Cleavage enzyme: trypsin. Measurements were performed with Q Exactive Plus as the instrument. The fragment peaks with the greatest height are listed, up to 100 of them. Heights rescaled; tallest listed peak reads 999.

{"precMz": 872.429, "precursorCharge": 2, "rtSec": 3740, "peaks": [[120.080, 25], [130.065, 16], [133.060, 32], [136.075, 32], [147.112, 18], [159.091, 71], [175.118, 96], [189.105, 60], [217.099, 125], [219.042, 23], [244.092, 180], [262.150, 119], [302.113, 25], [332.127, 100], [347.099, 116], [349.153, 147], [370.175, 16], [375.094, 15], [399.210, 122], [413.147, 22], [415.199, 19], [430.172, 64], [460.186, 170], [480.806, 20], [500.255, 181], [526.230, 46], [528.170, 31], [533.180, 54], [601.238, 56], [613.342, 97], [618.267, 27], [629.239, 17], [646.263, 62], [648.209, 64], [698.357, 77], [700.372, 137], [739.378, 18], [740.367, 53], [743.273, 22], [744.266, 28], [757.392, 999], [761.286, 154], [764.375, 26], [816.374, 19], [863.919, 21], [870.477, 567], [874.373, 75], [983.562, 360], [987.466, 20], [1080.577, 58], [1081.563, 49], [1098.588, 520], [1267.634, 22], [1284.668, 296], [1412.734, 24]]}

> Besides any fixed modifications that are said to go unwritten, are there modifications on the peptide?
No, there is none to report.

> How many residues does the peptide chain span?
It contains 15 residues.

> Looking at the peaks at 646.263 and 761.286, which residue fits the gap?
Gap of 115.023 observed, consistent with residue mass 115.027 for aspartate (D).

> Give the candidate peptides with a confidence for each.
ICDQWDLLGSLTHSR (99%)

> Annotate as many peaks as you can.
159.091 -> Imm-W, 175.118 -> y1, 189.105 -> a2, 217.099 -> b2, 219.042 -> internal-CD, 244.092 -> internal-DQ, 262.150 -> y2, 302.113 -> internal-WD, 332.127 -> b3, 347.099 -> internal-CDQ, 399.210 -> y3, 415.199 -> internal-WDL, 430.172 -> internal-DQW, 460.186 -> b4, 500.255 -> y4, 533.180 -> internal-CDQW, 613.342 -> y5, 618.267 -> a5, 629.239 -> b5-NH3, 646.263 -> b5, 698.357 -> y12-NH3++, 700.372 -> y6, 739.378 -> y7-H2O, 740.367 -> y7-NH3, 743.273 -> b6-H2O, 744.266 -> b6-NH3, 757.392 -> y7, 761.286 -> b6, 764.375 -> y13++, 863.919 -> parent-NH3++, 870.477 -> y8, 874.373 -> b7, 983.562 -> y9, 987.466 -> b8, 1080.577 -> y10-H2O, 1081.563 -> y10-NH3, 1098.588 -> y10, 1267.634 -> y11-NH3, 1284.668 -> y11, 1412.734 -> y12